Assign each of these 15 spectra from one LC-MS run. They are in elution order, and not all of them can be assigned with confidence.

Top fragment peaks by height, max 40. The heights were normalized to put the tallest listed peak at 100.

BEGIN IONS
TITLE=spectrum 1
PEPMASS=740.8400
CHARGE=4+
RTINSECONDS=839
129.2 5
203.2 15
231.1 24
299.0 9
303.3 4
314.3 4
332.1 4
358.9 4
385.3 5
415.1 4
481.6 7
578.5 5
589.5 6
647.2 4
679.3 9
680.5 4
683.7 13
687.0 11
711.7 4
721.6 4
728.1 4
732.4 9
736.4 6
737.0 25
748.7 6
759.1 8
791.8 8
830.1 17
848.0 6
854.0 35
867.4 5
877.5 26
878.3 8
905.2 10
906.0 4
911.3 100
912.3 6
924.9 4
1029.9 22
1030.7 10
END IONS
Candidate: TETAADEGKPIDTDSHDTDGKETNEKR
Confidence in the match: probable, 90%
Measured neutral mass: 2959.331 Da; Residues whose order the peaks leave open: T1-E2, D6-K9, P10-D12, T13-D14, S15-E25, K26-R27
Peak labels: y2 = 303.3, y13^2+ = 759.1, y15^3+ = 578.5, y18^2+ = 1029.9, y18^3+ = 687.0, y22^3+ = 830.1, y24^3+ = 877.5, b2 = 231.1, b3 = 332.1, b3-18 = 314.3, b4-18 = 385.3, a2 = 203.2, p-18^4+ = 736.4

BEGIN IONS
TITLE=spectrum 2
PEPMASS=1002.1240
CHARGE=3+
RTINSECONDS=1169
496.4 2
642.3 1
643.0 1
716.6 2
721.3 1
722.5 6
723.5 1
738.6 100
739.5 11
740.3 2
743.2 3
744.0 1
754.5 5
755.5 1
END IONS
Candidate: WSAPVVAEIC(cam)VGMEVTSYESAEIDTFN
Confidence in the match: uncertain, 60%
Alternatives: other [uncertain, 40%]
Measured neutral mass: 3003.350 Da
Peak labels: y6 = 738.6, y6 isotope = 739.5

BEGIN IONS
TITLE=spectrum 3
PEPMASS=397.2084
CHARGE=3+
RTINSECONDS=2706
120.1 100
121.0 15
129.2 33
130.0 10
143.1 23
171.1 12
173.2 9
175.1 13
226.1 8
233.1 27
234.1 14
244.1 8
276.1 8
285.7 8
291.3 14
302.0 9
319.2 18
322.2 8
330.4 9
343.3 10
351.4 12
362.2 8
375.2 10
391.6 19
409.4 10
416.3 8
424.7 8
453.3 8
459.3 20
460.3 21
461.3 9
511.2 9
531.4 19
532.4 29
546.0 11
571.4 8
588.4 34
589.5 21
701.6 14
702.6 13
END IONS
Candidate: VAGGGFIEHFR
Confidence in the match: secure, 99%
Measured neutral mass: 1188.603 Da; Residues whose order the peaks leave open: none
Peak labels: y1 = 175.1, y2 = 322.2, y3 = 459.3, y4 = 588.4, y5 = 701.6, y5^2+ = 351.4, y6^2+ = 424.7, y7^2+ = 453.3, y10^2+ = 546.0, b2 = 171.1, b7^2+ = 302.0, y4-17 = 571.4, p-18^3+ = 391.6, imm F = 120.1

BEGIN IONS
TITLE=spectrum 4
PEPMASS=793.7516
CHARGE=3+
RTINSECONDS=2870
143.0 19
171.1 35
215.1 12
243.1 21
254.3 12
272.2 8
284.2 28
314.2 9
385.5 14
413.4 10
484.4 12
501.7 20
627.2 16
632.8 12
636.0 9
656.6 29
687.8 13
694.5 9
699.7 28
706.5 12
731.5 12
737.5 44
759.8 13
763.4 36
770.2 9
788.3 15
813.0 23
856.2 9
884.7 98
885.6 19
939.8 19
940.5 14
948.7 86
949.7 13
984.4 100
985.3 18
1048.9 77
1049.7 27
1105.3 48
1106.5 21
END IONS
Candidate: AVLEAQGSVLTNKYAEGYPGRR
Confidence in the match: secure, 99%
Measured neutral mass: 2378.233 Da; Residues whose order the peaks leave open: S8-V9, T11-R22
Peak labels: y12^2+ = 706.5, y13^2+ = 763.4, y15^2+ = 856.2, y16^2+ = 884.7, y17^2+ = 948.7, y17^3+ = 632.8, y18^2+ = 984.4, y19^2+ = 1048.9, y19^3+ = 699.7, y20^2+ = 1105.3, y21^3+ = 770.2, b2 = 171.1, b3 = 284.2, b4 = 413.4, b5 = 484.4, y2-17 = 314.2, a2 = 143.0, y4^2+ or b5^2+ = 243.1, b13^2+ or y18^3+ = 656.6, y20^3+ or b14^2+ = 737.5

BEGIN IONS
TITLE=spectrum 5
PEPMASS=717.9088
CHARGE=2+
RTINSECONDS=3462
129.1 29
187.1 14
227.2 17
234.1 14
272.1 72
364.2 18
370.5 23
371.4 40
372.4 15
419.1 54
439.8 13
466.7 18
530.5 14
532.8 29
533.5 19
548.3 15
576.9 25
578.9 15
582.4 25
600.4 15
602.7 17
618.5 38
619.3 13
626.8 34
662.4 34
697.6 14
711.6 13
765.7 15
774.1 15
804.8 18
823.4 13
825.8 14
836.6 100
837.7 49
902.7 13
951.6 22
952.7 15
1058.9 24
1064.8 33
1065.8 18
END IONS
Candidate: TGLVLDPHSAIGVR
Confidence in the match: probable, 90%
Measured neutral mass: 1433.803 Da; Residues whose order the peaks leave open: T1-L3, S9-R14
Peak labels: y6 = 602.7, y7^2+ = 370.5, y8 = 836.6, y8^2+ = 419.1, y9 = 951.6, y10 = 1064.8, y10^2+ = 532.8, b3 = 272.1, b4 = 371.4, b9-18 = 902.7, y11^2+ or b6-17 = 582.4, y8 isotope = 837.7, y9 isotope = 952.7, y10 isotope = 1065.8

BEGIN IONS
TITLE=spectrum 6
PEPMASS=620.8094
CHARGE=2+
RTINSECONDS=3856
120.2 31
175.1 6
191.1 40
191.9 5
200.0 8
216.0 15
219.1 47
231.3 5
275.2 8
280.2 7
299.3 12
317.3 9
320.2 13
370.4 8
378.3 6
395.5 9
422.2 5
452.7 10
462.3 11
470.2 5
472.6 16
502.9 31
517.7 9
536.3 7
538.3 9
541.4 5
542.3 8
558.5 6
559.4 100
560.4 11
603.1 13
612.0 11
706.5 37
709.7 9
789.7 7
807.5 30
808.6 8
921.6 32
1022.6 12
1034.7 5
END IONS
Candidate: FATNTFPTWR
Confidence in the match: secure, 99%
Measured neutral mass: 1239.604 Da; Residues whose order the peaks leave open: F1-A2, T8-W9
Peak labels: y1 = 175.1, y3 = 462.3, y4 = 559.4, y5 = 706.5, y6 = 807.5, y7 = 921.6, y8 = 1022.6, b2 = 219.1, b3 = 320.2, y4-18 = 541.4, y4-17 = 542.3, y6-18^2+ = 395.5, y8-18^2+ = 502.9, y9-18^2+ = 538.3, a2 = 191.1, p-18^2+ = 612.0, y4 isotope = 560.4, y6 isotope = 808.6

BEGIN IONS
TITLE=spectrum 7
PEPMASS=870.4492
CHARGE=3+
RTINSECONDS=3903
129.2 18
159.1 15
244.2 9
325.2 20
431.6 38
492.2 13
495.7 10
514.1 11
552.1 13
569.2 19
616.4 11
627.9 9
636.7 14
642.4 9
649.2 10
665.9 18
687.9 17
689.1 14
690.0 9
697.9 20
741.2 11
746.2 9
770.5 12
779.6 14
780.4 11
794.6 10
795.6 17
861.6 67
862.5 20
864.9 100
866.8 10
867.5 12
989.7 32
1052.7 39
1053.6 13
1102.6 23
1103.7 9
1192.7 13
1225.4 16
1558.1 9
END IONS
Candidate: SRDC(cam)LAYWPSGTIIKPQYAVQR
Confidence in the match: probable, 90%
Measured neutral mass: 2608.326 Da; Residues whose order the peaks leave open: S1-R2, D3-W8, P9-S10, G11-I13, Q17-R22
Peak labels: y7 = 861.6, y7^2+ = 431.6, y8 = 989.7, y8^2+ = 495.7, y9 = 1102.6, y9^2+ = 552.1, y12^2+ = 687.9, y14 = 1558.1, y14^2+ = 779.6, b2 = 244.2, b8 = 1052.7, b16^3+ = 616.4, y16^3+ or y5 = 636.7, b12^2+ or y18^3+ = 697.9, p-18^3+ = 864.9, imm W = 159.1, y7 isotope = 862.5, b8 isotope = 1053.6, y9 isotope = 1103.7

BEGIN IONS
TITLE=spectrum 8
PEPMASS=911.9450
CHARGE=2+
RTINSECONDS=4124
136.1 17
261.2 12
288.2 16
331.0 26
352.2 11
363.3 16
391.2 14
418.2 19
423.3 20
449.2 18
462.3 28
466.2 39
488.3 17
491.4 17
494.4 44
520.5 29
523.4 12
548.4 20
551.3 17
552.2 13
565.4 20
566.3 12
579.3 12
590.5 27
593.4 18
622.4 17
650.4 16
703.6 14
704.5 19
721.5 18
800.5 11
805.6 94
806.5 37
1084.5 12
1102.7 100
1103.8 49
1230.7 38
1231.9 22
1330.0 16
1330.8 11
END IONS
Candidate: AAMGYVGAPTVPEFQER
Confidence in the match: probable, 90%
Measured neutral mass: 1821.875 Da; Residues whose order the peaks leave open: A1-Y5, P9-V11, P12-E13, F14-R17
Peak labels: y4 = 579.3, y6 = 805.6, y9 = 1102.7, y11 = 1230.7, y12 = 1330.0, b5 = 494.4, b6 = 593.4, b7 = 650.4, b8 = 721.5, b9-18 = 800.5, a6 = 565.4, a7 = 622.4, imm Y = 136.1, y6 isotope = 806.5, y9 isotope = 1103.8, y11 isotope = 1231.9, y12 isotope = 1330.8

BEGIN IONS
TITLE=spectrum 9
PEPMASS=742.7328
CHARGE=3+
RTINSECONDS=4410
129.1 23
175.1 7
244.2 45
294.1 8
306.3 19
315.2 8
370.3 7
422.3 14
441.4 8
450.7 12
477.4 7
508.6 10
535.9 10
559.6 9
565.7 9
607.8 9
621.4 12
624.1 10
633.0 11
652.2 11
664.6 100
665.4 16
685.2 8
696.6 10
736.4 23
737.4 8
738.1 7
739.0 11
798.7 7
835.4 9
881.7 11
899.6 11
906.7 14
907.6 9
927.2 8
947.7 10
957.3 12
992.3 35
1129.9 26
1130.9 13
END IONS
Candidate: KGEVLATVTPPVQAVDLSDMR
Confidence in the match: secure, 99%
Measured neutral mass: 2225.177 Da; Residues whose order the peaks leave open: K1-E3, V4-V8, P10-Q13, L17-D19
Peak labels: y1 = 175.1, y2 = 306.3, y5 = 621.4, y6 = 736.4, y7 = 835.4, y8 = 906.7, y12^2+ = 664.6, b3 = 315.2, b8 = 798.7, b9 = 899.6, b9^2+ = 450.7, b14^2+ = 696.6, y18-18^2+ = 947.7, b9-18 = 881.7, b13-18^2+ = 652.2, y6 isotope = 737.4, y8 isotope = 907.6

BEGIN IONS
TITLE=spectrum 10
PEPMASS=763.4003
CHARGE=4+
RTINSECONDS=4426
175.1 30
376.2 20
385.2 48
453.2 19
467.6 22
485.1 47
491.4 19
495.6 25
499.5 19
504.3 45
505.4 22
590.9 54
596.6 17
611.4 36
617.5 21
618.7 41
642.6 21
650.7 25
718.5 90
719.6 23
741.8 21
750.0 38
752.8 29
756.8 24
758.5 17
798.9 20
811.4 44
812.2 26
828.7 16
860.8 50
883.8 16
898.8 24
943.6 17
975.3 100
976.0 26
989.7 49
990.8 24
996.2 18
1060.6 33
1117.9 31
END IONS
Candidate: RIDPETGQAGPADKLAVNDIGDVTLTLDR
Confidence in the match: probable, 90%
Measured neutral mass: 3049.572 Da; Residues whose order the peaks leave open: R1-E5, T6-A9, G10-A16, N18-D19, G21-D22, T26-D28
Peak labels: y1 = 175.1, y4 = 504.3, y5 = 617.5, y6 = 718.5, y9 = 989.7, y9^2+ = 495.6, b5 = 611.4, b9^2+ = 485.1, b16^2+ = 811.4, b17^2+ = 860.8, b19^2+ = 975.3, b19^3+ = 650.7, b22^2+ = 1117.9, b3 or b7^2+ = 385.2, b26^3+ or y26-18^3+ = 883.8, y6 isotope = 719.6, y9 isotope = 990.8

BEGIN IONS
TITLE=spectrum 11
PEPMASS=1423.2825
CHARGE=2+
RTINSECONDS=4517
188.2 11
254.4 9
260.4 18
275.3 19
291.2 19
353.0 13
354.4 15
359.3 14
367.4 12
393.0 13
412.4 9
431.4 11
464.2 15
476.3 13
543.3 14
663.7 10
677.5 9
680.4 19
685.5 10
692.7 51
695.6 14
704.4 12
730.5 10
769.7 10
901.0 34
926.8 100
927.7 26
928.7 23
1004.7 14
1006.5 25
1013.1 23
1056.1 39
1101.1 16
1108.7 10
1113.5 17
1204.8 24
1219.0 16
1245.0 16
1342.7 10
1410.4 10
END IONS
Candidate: VLQAVTTAGYTEPTPIQAQAIPHVLAR
Confidence in the match: uncertain, 60%
Alternatives: other [uncertain, 40%]
Measured neutral mass: 2844.550 Da
Peak labels: y3 = 359.3, y6 = 692.7, b4 = 412.4, b7-18 = 695.6, a7 = 685.5, y9 or b10 = 1004.7

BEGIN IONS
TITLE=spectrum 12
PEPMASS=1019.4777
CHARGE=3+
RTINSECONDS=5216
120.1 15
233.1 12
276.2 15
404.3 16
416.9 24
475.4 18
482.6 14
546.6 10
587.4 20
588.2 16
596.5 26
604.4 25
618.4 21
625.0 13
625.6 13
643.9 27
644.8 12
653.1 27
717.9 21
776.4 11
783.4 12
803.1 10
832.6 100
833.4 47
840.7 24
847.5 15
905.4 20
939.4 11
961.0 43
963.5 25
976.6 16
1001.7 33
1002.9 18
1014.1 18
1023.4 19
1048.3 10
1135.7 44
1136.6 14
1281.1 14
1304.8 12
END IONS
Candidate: SAGRFEQAEGGTLFLDEIGDMPMEAQTR
Confidence in the match: secure, 99%
Measured neutral mass: 3055.411 Da; Residues whose order the peaks leave open: S1-Q7, G10-T12, F14-L15, G19-D20, P22-M23, T27-R28
Peak labels: y2 = 276.2, y3 = 404.3, y4 = 475.4, y5 = 604.4, y7 = 832.6, y7^2+ = 416.9, y8 = 963.5, y8^2+ = 482.6, y10 = 1135.7, y11^2+ = 625.0, b7 = 776.4, b8 = 847.5, b9 = 976.6, b12^2+ = 596.5, b13 = 1304.8, b13^2+ = 653.1, b15^2+ = 783.4, b16^2+ = 840.7, b17^2+ = 905.4, y5-17 or b12-18^2+ = 587.4, y26-18^3+ or b18^2+ = 961.0, imm F = 120.1, y7 isotope = 833.4, y10 isotope = 1136.6

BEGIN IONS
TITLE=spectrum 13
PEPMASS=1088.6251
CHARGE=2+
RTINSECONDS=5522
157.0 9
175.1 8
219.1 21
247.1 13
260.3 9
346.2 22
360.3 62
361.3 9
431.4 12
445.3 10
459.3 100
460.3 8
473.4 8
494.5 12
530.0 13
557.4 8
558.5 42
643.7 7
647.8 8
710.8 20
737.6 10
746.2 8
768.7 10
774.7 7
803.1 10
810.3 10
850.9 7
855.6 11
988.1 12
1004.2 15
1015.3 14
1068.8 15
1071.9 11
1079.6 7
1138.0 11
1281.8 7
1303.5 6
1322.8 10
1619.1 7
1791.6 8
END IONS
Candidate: IVM(ox)VVPTPEGQLNPLVLAAAK
Confidence in the match: probable, 90%
Measured neutral mass: 2175.236 Da; Residues whose order the peaks leave open: I1-V4, P6-T7, P8-V16, L17-K21
Peak labels: y5 = 473.4, y14^2+ = 710.8, y16 = 1619.1, y16^2+ = 810.3, b4 = 459.3, b5 = 558.5, a4 = 431.4, y4 or b3 = 360.3, p-18^2+ = 1079.6, b4 isotope = 460.3

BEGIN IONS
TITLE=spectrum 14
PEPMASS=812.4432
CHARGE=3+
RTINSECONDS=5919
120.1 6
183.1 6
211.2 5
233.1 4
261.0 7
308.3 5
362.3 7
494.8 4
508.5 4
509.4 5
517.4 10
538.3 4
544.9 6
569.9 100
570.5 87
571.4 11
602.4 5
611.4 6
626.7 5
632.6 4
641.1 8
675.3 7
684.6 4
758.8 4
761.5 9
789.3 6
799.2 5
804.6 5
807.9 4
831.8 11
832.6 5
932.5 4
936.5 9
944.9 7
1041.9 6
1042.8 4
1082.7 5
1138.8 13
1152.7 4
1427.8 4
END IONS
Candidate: KQNPTGYFPYTPPLPLLYGLR
Confidence in the match: probable, 90%
Measured neutral mass: 2434.308 Da; Residues whose order the peaks leave open: K1-G6, Y7-F8, Y10-T11, P15-L17, Y18-R21
Peak labels: y4 = 508.5, y7 = 831.8, y8 = 944.9, y9 = 1041.9, y10 = 1138.8, y10^2+ = 569.9, b6 = 626.7, b8 = 936.5, b9^2+ = 517.4, a7 = 761.5, y7 isotope = 832.6, y9 isotope = 1042.8

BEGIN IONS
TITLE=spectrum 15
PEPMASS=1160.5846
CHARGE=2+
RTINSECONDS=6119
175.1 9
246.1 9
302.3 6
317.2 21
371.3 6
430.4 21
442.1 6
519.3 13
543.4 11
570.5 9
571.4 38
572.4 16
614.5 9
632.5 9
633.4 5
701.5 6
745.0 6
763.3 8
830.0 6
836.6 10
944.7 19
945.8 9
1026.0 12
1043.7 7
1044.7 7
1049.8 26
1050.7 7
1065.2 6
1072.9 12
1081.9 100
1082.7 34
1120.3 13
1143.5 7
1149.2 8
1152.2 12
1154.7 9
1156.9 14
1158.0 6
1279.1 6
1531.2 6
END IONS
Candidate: GTPGFSGADLM(ox)NLVNESALLAAR
Confidence in the match: secure, 99%
Measured neutral mass: 2319.155 Da; Residues whose order the peaks leave open: G1-T2, P3-N12, N15-E16
Peak labels: y1 = 175.1, y2 = 246.1, y3 = 317.2, y4 = 430.4, y5 = 543.4, y6 = 614.5, y7 = 701.5, y9 = 944.7, y10 = 1043.7, y11 = 1156.9, y21^2+ = 1081.9, b5-18 = 442.1, a6 = 519.3, y9 isotope = 945.8, y11 isotope = 1158.0

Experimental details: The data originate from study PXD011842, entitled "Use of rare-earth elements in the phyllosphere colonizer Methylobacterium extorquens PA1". The sample was sourced from Methylorubrum extorquens PA1. Sample details: strain: PA1; material: bacterial cells. Proteins were cut into peptides with trypsin. Measured on Orbitrap Fusion (HCD). The fragment scans are low resolution (about ±0.5 m/z).